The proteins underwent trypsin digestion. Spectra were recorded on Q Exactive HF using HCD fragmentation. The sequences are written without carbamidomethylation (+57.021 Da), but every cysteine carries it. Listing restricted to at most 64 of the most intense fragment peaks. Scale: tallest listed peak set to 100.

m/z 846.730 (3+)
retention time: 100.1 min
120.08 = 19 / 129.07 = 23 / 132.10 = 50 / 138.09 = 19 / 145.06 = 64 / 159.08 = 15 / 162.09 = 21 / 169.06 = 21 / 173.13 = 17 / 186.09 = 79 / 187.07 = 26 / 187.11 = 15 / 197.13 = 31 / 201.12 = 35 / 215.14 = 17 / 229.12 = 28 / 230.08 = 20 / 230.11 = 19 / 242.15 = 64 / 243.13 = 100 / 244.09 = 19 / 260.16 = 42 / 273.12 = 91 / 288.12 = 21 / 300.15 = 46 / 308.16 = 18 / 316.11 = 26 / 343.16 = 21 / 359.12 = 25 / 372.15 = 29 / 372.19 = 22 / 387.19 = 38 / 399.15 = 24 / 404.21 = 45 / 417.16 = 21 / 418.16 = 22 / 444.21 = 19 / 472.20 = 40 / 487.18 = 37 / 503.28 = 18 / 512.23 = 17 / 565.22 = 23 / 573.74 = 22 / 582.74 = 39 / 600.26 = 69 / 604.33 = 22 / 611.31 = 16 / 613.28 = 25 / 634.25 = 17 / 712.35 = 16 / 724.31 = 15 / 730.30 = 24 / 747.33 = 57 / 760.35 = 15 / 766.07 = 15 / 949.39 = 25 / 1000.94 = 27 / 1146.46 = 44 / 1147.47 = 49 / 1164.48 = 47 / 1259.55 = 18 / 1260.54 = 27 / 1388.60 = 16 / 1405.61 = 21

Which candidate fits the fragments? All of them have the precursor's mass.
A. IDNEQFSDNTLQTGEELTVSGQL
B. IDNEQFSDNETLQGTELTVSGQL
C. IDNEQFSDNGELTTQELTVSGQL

Answer: A, IDNEQFSDNTLQTGEELTVSGQL.

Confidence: 99%
Identified fragments:
* 132.10 = y1 +L
* 260.16 = y2 +Q
* 404.21 = y4 +SG
* 503.28 = y5 +V
* 604.33 = y6 +T
* 229.12 = b2 +ID
* 343.16 = b3 +N
* 472.20 = b4 +E
* 600.26 = b5 +Q
* 747.33 = b6 +F
* 949.39 = b8 +SD
* 1164.48 = b10 +NT
* 1405.61 = b12 +LQ
* 242.15 = y2-H2O
* 243.13 = y2-NH3
* 300.15 = y3-NH3
* 387.19 = y4-NH3
* 730.30 = b6-NH3
* 1146.46 = b10-H2O
* 1147.47 = b10-NH3
* 1259.55 = b11-H2O
* 1260.54 = b11-NH3
* 1388.60 = b12-NH3
* 201.12 = a2
* 444.21 = a4
* 145.06 = int(SG)
* 159.08 = int(TG)
* 169.06 = int(GE-H2O)
* 186.09 = int(GQ)
* 187.07 = int(GE)
* 187.11 = int(VS)
* 197.13 = int(TL-H2O)
* 215.14 = int(TL)
* 230.08 = int(DN)
* 230.11 = int(QT)
* 244.09 = int(NE)
* 273.12 = int(SGQ)
* 288.12 = int(TGE)
* 316.11 = int(GEE)
* 359.12 = int(DNE)
* 372.15 = int(NEQ)
* 372.19 = int(VSGQ)
* 417.16 = int(TGEE)
* 418.16 = int(SDNT)
* 487.18 = int(DNEQ)
* 120.08 = imm F